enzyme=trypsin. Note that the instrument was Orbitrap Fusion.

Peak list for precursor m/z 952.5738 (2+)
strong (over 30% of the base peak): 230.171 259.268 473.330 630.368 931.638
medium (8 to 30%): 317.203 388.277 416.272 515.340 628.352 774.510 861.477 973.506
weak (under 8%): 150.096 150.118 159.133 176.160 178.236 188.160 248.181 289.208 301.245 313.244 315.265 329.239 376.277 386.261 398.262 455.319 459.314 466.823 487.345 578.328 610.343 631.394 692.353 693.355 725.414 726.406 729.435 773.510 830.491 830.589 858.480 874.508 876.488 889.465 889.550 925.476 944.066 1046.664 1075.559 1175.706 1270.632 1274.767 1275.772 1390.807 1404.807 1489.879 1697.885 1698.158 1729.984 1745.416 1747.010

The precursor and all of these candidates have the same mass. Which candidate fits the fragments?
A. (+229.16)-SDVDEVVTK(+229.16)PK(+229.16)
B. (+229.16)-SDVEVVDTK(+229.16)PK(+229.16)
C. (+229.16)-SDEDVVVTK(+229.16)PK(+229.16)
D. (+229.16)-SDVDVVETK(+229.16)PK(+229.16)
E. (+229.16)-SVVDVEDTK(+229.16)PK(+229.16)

E.

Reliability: high, 99%
Peak identities:
931.64	y4
230.17	cleaved tag
630.37	b4
473.33	y2
416.27	b2
317.20	b1
973.51	b7
515.34	b3
388.28	a2
459.31	TK(+229.16) internal
1046.66	y5
858.48	b6
729.44	b5
376.28	y1
289.21	a1
830.59	y3
1175.71	y6
455.32	y2-H2O
1274.77	y7
487.35	a3
944.07	prec-NH3(2+)
398.26	b2-H2O